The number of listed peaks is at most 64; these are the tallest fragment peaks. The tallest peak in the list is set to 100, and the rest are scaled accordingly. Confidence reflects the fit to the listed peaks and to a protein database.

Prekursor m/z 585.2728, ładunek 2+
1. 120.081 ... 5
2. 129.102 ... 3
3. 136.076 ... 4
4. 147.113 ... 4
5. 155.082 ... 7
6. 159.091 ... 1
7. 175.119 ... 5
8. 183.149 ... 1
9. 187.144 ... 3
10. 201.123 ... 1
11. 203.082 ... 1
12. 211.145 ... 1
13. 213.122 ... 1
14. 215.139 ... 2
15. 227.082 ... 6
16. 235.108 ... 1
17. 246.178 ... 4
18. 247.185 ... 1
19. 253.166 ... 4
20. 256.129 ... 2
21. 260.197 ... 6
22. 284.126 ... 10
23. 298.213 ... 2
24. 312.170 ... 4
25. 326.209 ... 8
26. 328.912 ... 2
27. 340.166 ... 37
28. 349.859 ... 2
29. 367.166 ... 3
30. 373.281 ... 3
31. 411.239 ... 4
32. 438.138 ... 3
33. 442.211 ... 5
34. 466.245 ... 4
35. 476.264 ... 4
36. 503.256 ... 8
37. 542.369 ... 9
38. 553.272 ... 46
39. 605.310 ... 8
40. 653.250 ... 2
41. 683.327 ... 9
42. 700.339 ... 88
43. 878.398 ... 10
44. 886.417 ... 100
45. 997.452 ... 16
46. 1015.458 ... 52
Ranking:
  GPEWFSSFGR 0.99
PTMs: none
Molecular formula: C55H72N14O15
Intensity explained: 69%
Cleavages seen: 6 of 9
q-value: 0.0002
Order not fixed by the main ion series: G1-P2, S7-G9
Fragment ions: 175.119 = y1 | 466.245 = y4 | 553.272 = y5 | 700.339 = y6 | 886.417 = y7 | 1015.458 = y8 | 155.082 = b2 | 284.126 = b3 | 683.327 = y6-17 | 997.452 = y8-18 | 256.129 = a3 | 235.108 = FS internal | 120.081 = imm(F) | 159.091 = imm(W)

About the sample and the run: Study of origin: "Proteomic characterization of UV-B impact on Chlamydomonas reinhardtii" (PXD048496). The specimen is from Chlamydomonas reinhardtii. Experimental condition: material: cells, membrane-enriched pellet; treatment: UV-B; time: 16 h; medium: High Salt Medium. Enzymatic digestion was performed using trypsin. For these measurements the instrument was Q Exactive HF.